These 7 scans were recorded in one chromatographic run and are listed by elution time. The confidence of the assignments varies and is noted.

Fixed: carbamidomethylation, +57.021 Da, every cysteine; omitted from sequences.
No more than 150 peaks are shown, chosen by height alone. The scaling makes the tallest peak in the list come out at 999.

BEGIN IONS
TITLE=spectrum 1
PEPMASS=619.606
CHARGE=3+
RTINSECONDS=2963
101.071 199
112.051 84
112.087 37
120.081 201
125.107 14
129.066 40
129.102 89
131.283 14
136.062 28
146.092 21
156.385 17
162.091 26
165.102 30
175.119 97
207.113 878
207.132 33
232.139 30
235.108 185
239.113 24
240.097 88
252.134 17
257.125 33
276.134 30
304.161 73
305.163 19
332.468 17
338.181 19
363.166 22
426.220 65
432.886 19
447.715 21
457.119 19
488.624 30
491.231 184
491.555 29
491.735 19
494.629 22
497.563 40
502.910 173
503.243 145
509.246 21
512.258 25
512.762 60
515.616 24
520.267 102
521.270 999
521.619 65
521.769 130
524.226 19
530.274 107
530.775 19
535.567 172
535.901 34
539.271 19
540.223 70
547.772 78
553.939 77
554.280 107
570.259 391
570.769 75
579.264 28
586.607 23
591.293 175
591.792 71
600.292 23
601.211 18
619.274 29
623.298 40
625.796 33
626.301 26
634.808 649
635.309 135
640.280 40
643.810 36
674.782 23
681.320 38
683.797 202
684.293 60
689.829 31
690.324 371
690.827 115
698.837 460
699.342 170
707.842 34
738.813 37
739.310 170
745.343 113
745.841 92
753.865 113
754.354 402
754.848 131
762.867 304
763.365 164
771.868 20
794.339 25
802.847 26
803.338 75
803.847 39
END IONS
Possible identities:
  SFQQSSLSRDS[Phospho]QGHGR, 95%
Modifications: phosphorylation on S11
Intensity explained: 47%
Order not shown by the fragments: S1-F2, S6-L7, S8-S11, G13-H14
Annotation: 101.071 is Imm-Q; 112.087 is Imm-R-17; 120.081 is Imm-F; 175.119 is y1; 207.113 is a2; 232.139 is y2; 235.108 is b2; 257.125 is internal-QQ; 276.134 is internal-FQ; 363.166 is b3; 426.220 is y4; 447.715 is y8-98(2+); 540.223 is y9(2+); 547.772 is y10-98(2+); 554.280 is y5; 591.293 is y11-98(2+); 591.792 is y11-98(2+) M+1; 623.298 is y6-98; 634.808 is y12-98(2+); 635.309 is y12-98(2+) M+1; 640.280 is y11(2+); 683.797 is y12(2+); 684.293 is y12(2+) M+1; 698.837 is y13-98(2+); 699.342 is y13-98(2+) M+1; 738.813 is y13-18(2+); 739.310 is y13-17(2+); 762.867 is y14-98(2+); 763.365 is y14-98(2+) M+1; 802.847 is y14-18(2+); 803.338 is y14-17(2+); 803.847 is y14-17(2+) M+1

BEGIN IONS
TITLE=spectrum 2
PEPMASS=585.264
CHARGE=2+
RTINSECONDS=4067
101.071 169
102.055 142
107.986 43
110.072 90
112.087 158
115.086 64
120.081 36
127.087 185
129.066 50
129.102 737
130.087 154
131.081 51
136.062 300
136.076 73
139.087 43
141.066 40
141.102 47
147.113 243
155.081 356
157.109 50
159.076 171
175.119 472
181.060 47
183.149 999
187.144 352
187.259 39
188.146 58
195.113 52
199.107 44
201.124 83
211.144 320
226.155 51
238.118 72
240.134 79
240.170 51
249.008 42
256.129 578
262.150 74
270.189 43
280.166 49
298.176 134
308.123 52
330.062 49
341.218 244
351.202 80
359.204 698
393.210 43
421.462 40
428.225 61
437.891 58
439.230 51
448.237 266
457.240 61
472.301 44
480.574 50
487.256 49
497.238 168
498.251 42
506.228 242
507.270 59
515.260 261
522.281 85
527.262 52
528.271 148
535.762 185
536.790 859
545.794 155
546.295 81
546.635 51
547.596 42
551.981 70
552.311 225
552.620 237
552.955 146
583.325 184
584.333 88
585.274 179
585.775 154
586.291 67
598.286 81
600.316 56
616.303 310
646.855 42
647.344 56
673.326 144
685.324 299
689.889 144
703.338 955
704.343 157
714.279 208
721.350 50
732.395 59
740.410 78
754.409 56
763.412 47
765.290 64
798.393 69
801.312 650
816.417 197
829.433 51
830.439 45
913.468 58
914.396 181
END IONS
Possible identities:
  TGPLSTSS[Phospho]PSR, 95%
Modifications: phosphorylation on S8
Intensity explained: 36%
Order not shown by the fragments: T1-G2, T6-S8
Annotation: 112.087 is Imm-R-17; 131.081 is a2; 141.066 is b2-18; 157.109 is y1-18; 159.076 is b2; 175.119 is y1; 238.118 is b3-18; 256.129 is b3; 262.150 is y2; 280.166 is internal-PLS-18; 298.176 is internal-PLS; 351.202 is b4-18; 359.204 is y3; 428.225 is y4-98; 457.240 is y9-98(2+); 506.228 is y9(2+); 515.260 is y5-98; 616.303 is y6-98; 703.338 is y7-98; 704.343 is y7-98 M+1; 714.279 is y6; 801.312 is y7; 816.417 is y8-98; 913.468 is y9-98; 914.396 is y8

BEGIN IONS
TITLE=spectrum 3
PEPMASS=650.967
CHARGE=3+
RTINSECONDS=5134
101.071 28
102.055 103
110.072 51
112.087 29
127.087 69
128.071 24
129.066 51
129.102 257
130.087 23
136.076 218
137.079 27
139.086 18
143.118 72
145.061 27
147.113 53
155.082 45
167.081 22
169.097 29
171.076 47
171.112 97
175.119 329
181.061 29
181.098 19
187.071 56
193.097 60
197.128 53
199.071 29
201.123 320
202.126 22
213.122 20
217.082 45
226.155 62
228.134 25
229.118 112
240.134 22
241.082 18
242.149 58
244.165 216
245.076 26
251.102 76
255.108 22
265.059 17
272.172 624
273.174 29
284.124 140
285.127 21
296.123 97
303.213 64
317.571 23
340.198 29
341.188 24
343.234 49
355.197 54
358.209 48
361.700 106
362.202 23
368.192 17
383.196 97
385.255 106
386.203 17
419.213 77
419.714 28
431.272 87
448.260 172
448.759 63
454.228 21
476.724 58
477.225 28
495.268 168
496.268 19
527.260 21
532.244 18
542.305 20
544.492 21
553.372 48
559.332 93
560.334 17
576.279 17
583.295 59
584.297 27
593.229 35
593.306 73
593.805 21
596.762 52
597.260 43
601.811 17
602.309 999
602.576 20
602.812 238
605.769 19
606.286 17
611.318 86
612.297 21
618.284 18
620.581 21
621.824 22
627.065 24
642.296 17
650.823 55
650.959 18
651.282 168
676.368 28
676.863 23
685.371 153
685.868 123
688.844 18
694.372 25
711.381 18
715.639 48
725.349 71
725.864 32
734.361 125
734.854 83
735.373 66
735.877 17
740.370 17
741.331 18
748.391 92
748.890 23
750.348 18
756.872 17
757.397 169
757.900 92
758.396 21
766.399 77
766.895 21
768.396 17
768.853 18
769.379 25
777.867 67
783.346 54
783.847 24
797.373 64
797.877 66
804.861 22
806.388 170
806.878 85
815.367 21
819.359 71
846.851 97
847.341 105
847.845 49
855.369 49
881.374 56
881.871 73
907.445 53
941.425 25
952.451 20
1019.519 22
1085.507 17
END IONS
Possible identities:
  AGLGSPERPPKTS[Phospho]PGS[Phospho]PR, 80%
  AGLGSPERPPKT[Phospho]SPGS[Phospho]PR, 20%
Annotation under the best match: 101.071 is a2; 102.055 is Imm-E; 112.087 is Imm-R-17; 129.066 is b2; 175.119 is y1; 228.134 is internal-GLG; 242.149 is b3; 272.172 is y2; 273.174 is y2 M+1; 355.197 is internal-LGSP; 358.209 is a5; 368.192 is b5-18; 386.203 is b5; 495.268 is y5-98; 496.268 is y5-98 M+1; 612.297 is b7; 734.361 is y13-98(2+); 768.396 is b8; 777.867 is y14-98(2+); 783.346 is y13(2+); 783.847 is y13(2+) M+1; 806.388 is y15-98(2+); 855.369 is y15(2+); 1085.507 is y10-98

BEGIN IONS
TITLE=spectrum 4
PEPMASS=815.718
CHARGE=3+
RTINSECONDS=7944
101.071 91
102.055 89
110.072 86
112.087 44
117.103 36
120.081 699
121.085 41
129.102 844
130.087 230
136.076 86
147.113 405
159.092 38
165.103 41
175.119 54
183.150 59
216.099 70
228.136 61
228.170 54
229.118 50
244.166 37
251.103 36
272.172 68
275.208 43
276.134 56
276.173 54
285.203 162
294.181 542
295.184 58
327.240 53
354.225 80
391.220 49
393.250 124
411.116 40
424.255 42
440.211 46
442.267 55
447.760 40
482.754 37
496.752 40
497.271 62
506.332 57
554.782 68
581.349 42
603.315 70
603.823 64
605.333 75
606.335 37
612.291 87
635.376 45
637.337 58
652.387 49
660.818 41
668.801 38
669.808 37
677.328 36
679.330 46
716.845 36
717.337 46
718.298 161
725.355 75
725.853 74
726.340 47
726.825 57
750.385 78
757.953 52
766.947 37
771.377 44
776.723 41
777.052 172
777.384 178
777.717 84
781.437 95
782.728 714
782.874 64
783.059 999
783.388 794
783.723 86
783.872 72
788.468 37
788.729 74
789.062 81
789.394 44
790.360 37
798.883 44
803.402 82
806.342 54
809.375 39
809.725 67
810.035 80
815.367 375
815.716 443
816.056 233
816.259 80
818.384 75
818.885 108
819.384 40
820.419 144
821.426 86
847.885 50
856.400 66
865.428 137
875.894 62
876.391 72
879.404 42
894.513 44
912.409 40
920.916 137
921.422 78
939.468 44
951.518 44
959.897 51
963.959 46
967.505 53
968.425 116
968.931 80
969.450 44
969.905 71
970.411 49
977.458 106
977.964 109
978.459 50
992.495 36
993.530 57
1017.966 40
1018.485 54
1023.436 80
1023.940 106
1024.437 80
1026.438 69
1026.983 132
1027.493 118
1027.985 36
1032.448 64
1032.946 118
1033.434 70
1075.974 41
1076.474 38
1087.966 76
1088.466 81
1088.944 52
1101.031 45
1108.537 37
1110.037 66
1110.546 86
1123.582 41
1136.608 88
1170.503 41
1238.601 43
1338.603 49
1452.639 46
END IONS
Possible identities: unknown

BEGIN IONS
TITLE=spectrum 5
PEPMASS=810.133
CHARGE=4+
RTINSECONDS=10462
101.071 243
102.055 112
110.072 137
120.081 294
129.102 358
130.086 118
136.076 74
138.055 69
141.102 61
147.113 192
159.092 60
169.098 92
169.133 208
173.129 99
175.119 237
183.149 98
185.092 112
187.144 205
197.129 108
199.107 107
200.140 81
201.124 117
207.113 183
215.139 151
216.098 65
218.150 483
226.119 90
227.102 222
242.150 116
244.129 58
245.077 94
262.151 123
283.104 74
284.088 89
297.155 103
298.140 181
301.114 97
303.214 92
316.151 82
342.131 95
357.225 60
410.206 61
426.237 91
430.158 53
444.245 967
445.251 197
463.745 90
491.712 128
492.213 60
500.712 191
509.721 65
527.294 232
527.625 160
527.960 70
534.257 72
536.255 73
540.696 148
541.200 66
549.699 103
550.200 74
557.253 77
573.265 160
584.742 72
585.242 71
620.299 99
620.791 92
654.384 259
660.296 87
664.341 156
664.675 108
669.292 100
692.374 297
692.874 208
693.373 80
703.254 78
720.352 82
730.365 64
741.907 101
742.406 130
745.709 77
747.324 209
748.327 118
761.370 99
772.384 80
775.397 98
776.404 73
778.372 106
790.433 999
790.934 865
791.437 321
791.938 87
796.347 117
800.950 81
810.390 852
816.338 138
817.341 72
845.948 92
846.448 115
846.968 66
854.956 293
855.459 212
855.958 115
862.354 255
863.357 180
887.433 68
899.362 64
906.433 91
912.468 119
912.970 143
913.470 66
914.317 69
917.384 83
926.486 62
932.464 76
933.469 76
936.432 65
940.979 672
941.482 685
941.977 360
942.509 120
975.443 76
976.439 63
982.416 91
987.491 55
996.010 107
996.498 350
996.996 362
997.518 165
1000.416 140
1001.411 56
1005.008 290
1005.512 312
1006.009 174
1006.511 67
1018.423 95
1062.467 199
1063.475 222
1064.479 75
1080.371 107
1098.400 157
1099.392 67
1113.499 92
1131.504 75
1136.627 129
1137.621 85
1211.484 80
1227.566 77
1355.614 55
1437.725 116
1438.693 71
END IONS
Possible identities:
  S[Phospho]FSM[Oxidation]HDLTTIQGDEPVGQRPYQPLPEAK, 55%
  SFS[Phospho]M[Oxidation]HDLTTIQGDEPVGQRPYQPLPEAK, 40%
Annotation under the best match: 101.071 is Imm-Q; 102.055 is Imm-E; 110.072 is Imm-H; 120.081 is Imm-F; 129.102 is y1-18; 130.086 is y1-17; 136.076 is Imm-Y; 147.113 is y1; 169.133 is internal-PV-28; 187.144 is internal-LT-28; 197.129 is internal-PV; 199.107 is internal-EP-28; 200.140 is y2-18; 201.124 is y2-17; 215.139 is internal-LT; 218.150 is y2; 226.119 is internal-QP; 227.102 is internal-EP; 242.150 is internal-IQ; 245.077 is internal-DE; 298.140 is internal-PEA; 301.114 is internal-QGD; 342.131 is internal-DEP; 426.237 is y4-18; 430.158 is internal-QGDE; 444.245 is y4; 445.251 is y4 M+1; 509.721 is b9-98(2+); 527.294 is y14(3+); 527.625 is y14(3+) M+1; 527.960 is y14(3+) M+2; 549.699 is b9-18(2+); 550.200 is b9-18(2+) M+1; 654.384 is y6; 692.374 is y12(2+); 692.874 is y12(2+) M+1; 693.373 is y12(2+) M+2; 703.254 is b6-98; 741.907 is y13(2+); 742.406 is y13(2+) M+1; 775.397 is y21(3+); 790.433 is y14(2+); 790.934 is y14(2+) M+1; 791.437 is y14(2+) M+2; 791.938 is y14(2+) M+3; 816.338 is b7-98; 817.341 is b7-98 M+1; 845.948 is y15-18(2+); 846.448 is y15-17(2+); 854.956 is y15(2+); 855.459 is y15(2+) M+1; 855.958 is y15(2+) M+2; 912.468 is y16(2+); 912.970 is y16(2+) M+1; 913.470 is y16(2+) M+2; 914.317 is b7; 917.384 is b8-98; 932.464 is y17-17(2+); 940.979 is y17(2+); 941.482 is y17(2+) M+1; 941.977 is y17(2+) M+2; 996.010 is y18-18(2+); 996.498 is y18-17(2+); 996.996 is y18-17(2+) M+1; 1005.008 is y18(2+); 1005.512 is y18(2+) M+1; 1006.009 is y18(2+) M+2; 1006.511 is y18(2+) M+3; 1018.423 is b9-98; 1098.400 is b9-18; 1131.504 is b10-98; 1211.484 is b10-18

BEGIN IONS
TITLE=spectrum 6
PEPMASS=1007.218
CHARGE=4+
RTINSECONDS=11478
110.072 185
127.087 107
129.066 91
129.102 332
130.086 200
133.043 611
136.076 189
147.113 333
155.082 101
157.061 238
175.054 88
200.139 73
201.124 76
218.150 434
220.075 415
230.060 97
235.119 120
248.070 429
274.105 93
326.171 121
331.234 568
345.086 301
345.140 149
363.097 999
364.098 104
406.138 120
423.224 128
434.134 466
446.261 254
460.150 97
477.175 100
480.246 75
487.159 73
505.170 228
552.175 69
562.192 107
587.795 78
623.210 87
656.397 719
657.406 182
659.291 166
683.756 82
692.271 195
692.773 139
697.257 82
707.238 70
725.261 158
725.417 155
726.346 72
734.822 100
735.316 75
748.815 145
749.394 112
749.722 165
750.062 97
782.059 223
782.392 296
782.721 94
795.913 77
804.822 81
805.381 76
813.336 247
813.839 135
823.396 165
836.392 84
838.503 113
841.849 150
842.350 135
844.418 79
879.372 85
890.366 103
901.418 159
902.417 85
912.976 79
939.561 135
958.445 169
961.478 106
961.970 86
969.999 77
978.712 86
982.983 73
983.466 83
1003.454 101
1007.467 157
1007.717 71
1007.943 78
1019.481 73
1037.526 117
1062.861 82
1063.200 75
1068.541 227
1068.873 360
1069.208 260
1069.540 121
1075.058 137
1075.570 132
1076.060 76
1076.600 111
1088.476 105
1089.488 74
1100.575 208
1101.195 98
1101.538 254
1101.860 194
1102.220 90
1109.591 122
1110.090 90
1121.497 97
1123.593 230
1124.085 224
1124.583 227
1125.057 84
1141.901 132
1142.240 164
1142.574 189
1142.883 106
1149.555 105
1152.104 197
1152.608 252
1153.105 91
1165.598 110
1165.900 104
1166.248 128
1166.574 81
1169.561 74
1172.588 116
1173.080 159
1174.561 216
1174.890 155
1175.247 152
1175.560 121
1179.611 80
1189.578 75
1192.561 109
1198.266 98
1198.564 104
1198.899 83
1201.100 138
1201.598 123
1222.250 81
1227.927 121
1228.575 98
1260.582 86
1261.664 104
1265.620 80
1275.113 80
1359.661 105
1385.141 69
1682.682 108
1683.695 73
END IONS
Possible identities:
  CSDAAGYPHATHDLEGPPLDAYSIQGQHTIS[Phospho]PLDLAK, 99%
Modifications: phosphorylation on S31
Intensity explained: 66%
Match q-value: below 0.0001
Order not shown by the fragments: C1-S2, P8-D13, P18-D20, S23-Q25, G26-Q27, T29-I30, P32-L33
Annotation: 110.072 is Imm-H; 127.087 is internal-GP-28; 129.066 is internal-AG; 129.102 is y1-18; 130.086 is y1-17; 133.043 is a1; 136.076 is Imm-Y; 147.113 is y1; 155.082 is internal-GP; 200.139 is y2-18; 201.124 is y2-17; 218.150 is y2; 220.075 is a2; 230.060 is b2-18; 235.119 is internal-PH; 248.070 is b2; 274.105 is internal-SDA; 326.171 is internal-PLD; 331.234 is y3; 345.086 is b3-18; 345.140 is internal-SDAA; 363.097 is b3; 364.098 is b3 M+1; 406.138 is a4; 423.224 is internal-PPLD; 434.134 is b4; 446.261 is y4; 477.175 is a5; 487.159 is b5-18; 505.170 is b5; 562.192 is b6; 587.795 is y10(2+); 656.397 is y6; 657.406 is y6 M+1; 659.291 is internal-PHATHD; 692.271 is b13(2+); 692.773 is b13(2+) M+1; 697.257 is a7; 707.238 is b7-18; 725.261 is b7; 725.417 is y7-98; 748.815 is b14(2+); 782.059 is y21(3+); 782.392 is y21(3+) M+1; 782.721 is y21(3+) M+2; 805.381 is y7-18; 813.336 is b15(2+); 813.839 is b15(2+) M+1; 823.396 is y7; 838.503 is y8-98; 841.849 is b16(2+); 842.350 is b16(2+) M+1; 844.418 is y15(2+); 890.366 is b17(2+); 939.561 is y9-98; 961.478 is y17(2+); 969.999 is y18-98(2+); 1037.526 is y9; 1075.058 is y20-98(2+); 1076.600 is y10-98; 1088.476 is b21(2+); 1101.195 is y30(3+); 1101.538 is y30(3+) M+1; 1123.593 is y21-98(2+); 1124.085 is y21-98(2+) M+1; 1124.583 is y21-98(2+) M+2; 1152.104 is y22-98(2+); 1152.608 is y22-98(2+) M+1; 1153.105 is y22-98(2+) M+2; 1172.588 is y21(2+); 1173.080 is y21(2+) M+1; 1174.561 is y32(3+); 1174.890 is y32(3+) M+1; 1201.100 is y22(2+); 1201.598 is y22(2+) M+1; 1265.620 is y23(2+); 1359.661 is y12; 1682.682 is b16; 1683.695 is b16 M+1

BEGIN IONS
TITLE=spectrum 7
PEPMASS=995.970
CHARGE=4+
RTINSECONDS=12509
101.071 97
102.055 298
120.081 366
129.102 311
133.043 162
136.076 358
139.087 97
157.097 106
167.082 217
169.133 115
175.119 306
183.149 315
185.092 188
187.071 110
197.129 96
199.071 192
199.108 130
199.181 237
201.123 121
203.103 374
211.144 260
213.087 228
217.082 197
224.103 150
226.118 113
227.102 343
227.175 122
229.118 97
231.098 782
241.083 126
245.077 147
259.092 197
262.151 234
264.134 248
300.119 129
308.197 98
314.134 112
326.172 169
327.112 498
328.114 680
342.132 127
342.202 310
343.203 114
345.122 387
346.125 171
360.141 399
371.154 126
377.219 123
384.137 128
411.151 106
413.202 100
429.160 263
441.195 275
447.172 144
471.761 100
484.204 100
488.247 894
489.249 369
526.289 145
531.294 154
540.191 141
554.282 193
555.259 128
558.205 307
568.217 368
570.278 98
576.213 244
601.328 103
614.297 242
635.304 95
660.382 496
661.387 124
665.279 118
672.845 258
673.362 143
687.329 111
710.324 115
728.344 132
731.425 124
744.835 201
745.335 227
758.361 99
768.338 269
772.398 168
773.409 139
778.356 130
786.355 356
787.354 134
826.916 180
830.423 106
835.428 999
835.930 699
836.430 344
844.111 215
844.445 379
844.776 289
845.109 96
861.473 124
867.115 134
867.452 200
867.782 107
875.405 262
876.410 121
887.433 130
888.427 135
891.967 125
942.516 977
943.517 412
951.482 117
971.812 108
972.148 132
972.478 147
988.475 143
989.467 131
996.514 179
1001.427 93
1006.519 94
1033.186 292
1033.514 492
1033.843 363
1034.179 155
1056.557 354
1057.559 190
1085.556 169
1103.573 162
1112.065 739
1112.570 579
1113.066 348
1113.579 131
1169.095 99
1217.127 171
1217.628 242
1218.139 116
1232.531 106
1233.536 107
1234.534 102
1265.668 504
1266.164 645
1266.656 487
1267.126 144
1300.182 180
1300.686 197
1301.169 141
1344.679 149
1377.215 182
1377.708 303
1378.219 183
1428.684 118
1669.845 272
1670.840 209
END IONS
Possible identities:
  TEESEPLPSCPGS[Phospho]PPLPDDLLPLDCKNPNAPFQIR, 90%
  TEESEPLPS[Phospho]CPGSPPLPDDLLPLDCKNPNAPFQIR, 5%
Modifications: phosphorylation on S13
Intensity explained: 67%
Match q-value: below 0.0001
Order not shown by the fragments: T1-E2, P6-L7, P8-S13, P15-L16, P17-L20, P22-D24, C25-K26, P28-N29, P31-I34
Annotation under the best match: 101.071 is Imm-Q; 102.055 is Imm-E; 120.081 is Imm-F; 133.043 is Imm-C(cam); 157.097 is internal-PS-28; 167.082 is internal-PS-18; 175.119 is y1; 183.149 is internal-PL-28; 185.092 is internal-PS; 199.071 is internal-ES-18; 199.108 is internal-EP-28; 199.181 is internal-LL-28; 201.123 is internal-DL-28; 203.103 is a2; 211.144 is internal-PL; 213.087 is b2-18; 217.082 is internal-ES; 227.102 is internal-EP; 227.175 is internal-LL; 229.118 is internal-DL; 231.098 is b2; 241.083 is internal-EE-18; 259.092 is internal-EE; 308.197 is internal-PLP; 314.134 is internal-SEP; 326.172 is internal-LPD; 327.112 is internal-PSC-18; 328.114 is internal-PDD; 342.132 is b3-18; 342.202 is internal-DLL; 343.203 is internal-DLL M+1; 345.122 is internal-PSC; 346.125 is internal-EES; 360.141 is b3; 429.160 is b4-18; 441.195 is internal-LPDD; 447.172 is b4; 471.761 is y8(2+); 554.282 is internal-PDDLL; 555.259 is internal-PLPSC; 558.205 is b5-18; 576.213 is b5; 614.297 is internal-PLDCK; 635.304 is internal-PPLPDD; 660.382 is y5; 661.387 is y5 M+1; 672.845 is y11(2+); 728.344 is internal-PLDCKN; 731.425 is y6; 758.361 is a7; 768.338 is b7-18; 786.355 is b7; 787.354 is b7 M+1; 826.916 is y14-17(2+); 835.428 is y14(2+); 835.930 is y14(2+) M+1; 836.430 is y14(2+) M+2; 844.111 is y22(3+); 844.445 is y22(3+) M+1; 844.776 is y22(3+) M+2; 845.109 is y22(3+) M+3; 891.967 is y15(2+); 942.516 is y8; 943.517 is y8 M+1; 1056.557 is y9; 1057.559 is y9 M+1; 1112.065 is y19(2+); 1112.570 is y19(2+) M+1; 1113.066 is y19(2+) M+2; 1217.127 is y21(2+); 1217.628 is y21(2+) M+1; 1218.139 is y21(2+) M+2; 1265.668 is y22(2+); 1266.164 is y22(2+) M+1; 1266.656 is y22(2+) M+2; 1300.182 is y23-98(2+); 1300.686 is y23-98(2+) M+1; 1344.679 is y11; 1377.215 is y25-98(2+); 1377.708 is y25-98(2+) M+1; 1378.219 is y25-98(2+) M+2; 1669.845 is y14; 1670.840 is y14 M+1

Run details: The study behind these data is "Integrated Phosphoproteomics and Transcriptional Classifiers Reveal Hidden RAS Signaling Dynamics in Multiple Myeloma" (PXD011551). Sample origin: Homo sapiens. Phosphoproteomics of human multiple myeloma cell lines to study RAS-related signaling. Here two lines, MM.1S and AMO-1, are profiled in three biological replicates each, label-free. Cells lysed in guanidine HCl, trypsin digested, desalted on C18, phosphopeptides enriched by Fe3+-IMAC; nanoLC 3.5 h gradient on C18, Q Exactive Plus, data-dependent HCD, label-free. Sample details: health: multiple myeloma; strain: MM.1S; extract: phosphopeptide enrichment (Fe3+-IMAC). Protein cleavage by trypsin. MS instrument: Q Exactive Plus | fragmentation: HCD.